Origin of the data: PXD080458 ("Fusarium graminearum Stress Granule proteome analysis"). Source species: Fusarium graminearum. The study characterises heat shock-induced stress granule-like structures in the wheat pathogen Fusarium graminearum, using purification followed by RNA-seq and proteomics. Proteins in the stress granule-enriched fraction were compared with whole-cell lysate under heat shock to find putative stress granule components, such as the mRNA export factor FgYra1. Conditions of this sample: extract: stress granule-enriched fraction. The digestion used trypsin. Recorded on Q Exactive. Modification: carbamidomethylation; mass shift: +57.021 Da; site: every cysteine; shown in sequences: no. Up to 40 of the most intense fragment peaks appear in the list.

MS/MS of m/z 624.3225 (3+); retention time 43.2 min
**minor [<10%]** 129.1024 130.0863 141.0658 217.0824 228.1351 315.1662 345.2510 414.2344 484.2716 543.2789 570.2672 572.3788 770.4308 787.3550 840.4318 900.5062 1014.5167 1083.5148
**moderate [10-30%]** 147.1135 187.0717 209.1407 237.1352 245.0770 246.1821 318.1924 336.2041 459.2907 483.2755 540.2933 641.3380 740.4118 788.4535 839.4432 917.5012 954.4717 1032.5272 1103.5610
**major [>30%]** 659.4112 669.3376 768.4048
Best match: HVVFGEVADEESLNVVK - high, 99%
Elemental formula: C83H131N21O28
Monoisotopic mass: 1869.9472 Da
Share of listed intensity explained: 91%
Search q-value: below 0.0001
From protein: Peptidyl-prolyl cis-trans isomerase (FUG_LOCUS258139, A0A4V6J9D7)
Location: 186-202
Organism: Gibberella zeae
Observed mass: 1869.946 Da
Residues whose order the peaks leave open: H1-V2
Peak labels:
ion	m/z
y1	147.1135
y2	246.1821
y3	345.2510
y4	459.2907
y5	572.3788
y6	659.4112
y7	788.4535
y8	917.5012
y9	1032.5272
y10	1103.5610
b2	237.1352
b3	336.2041
b4	483.2755
b5	540.2933
b6	669.3376
b7	768.4048
b8	839.4432
b9	954.4717
b10	1083.5148
y1-H2O	129.1024
y1-NH3	130.0863
y9-H2O	1014.5167
y10-H2O^2+	543.2789
b3-H2O	318.1924
a2	209.1407
a7	740.4118
int(GE)	187.0717
int(ES)	217.0824
int(LN)	228.1351
int(DE)	245.0770
int(SLN)	315.1662
int(SLNV)	414.2344